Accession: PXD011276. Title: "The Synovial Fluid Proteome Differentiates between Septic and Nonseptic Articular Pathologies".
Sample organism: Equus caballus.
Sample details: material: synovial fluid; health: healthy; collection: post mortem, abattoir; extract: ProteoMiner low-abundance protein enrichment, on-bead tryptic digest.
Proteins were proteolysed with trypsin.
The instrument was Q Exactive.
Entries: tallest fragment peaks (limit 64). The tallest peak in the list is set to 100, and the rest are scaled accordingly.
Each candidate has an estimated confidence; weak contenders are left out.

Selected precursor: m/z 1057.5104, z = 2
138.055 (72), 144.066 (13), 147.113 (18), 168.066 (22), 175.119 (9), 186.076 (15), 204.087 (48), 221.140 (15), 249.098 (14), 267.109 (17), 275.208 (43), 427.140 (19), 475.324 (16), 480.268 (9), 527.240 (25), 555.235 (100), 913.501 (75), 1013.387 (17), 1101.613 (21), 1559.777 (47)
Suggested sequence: KC[Carbamidomethyl]EHPNSC[Carbamidomethyl]PLSAEESIKK [good]
Monoisotopic mass: 2112.9932 Da
Precursor error: +6.2 ppm
Share of listed intensity explained: 55%
Cleavages seen: 5 of 17
Organism: Equus caballus
Stretches of unproven order: K1-H4, P5-C8, P9-E14, S15-I16
Interpreted peaks: {"y1": 147.113, "EH-18 internal": 249.098, "EH internal": 267.109, "y2": 275.208, "C[Carbamidomethyl]EH internal": 427.140, "y4": 475.324, "a4": 527.240, "b4": 555.235, "b8": 1013.387, "y10": 1101.613, "y14": 1559.777}